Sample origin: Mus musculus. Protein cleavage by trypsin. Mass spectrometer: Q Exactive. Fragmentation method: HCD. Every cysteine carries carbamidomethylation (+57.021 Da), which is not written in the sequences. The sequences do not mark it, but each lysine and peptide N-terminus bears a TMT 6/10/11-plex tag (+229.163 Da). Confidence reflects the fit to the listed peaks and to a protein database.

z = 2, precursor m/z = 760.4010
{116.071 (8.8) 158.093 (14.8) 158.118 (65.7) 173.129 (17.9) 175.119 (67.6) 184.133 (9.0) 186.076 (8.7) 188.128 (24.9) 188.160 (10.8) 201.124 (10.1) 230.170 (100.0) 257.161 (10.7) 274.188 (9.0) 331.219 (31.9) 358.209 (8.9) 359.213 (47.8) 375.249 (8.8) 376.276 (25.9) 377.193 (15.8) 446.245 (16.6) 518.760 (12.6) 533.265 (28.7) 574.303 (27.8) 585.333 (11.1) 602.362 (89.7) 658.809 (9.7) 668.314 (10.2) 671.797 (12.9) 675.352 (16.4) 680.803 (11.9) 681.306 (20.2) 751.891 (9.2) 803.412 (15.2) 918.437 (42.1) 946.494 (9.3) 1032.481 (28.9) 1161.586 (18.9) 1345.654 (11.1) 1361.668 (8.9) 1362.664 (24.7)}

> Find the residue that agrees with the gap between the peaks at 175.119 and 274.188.
Delta = 99.069; match: valine (V) (residue mass 99.068).

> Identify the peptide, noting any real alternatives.
ESQTQDNITVR
Chance of being right: 0.99

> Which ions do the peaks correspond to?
{"158.093": "y1-17", "173.129": "int(TV-28)", "175.119": "y1", "201.124": "int(TV)", "230.170": "tag ion", "257.161": "y2-17", "274.188": "y2", "331.219": "a1", "358.209": "y3-17", "359.213": "b1", "446.245": "b2", "574.303": "b3", "585.333": "y5-17", "602.362": "y5", "675.352": "b4", "751.891": "prec-17^2+", "803.412": "b5", "918.437": "b6", "946.494": "y8", "1032.481": "b7", "1161.586": "y10"}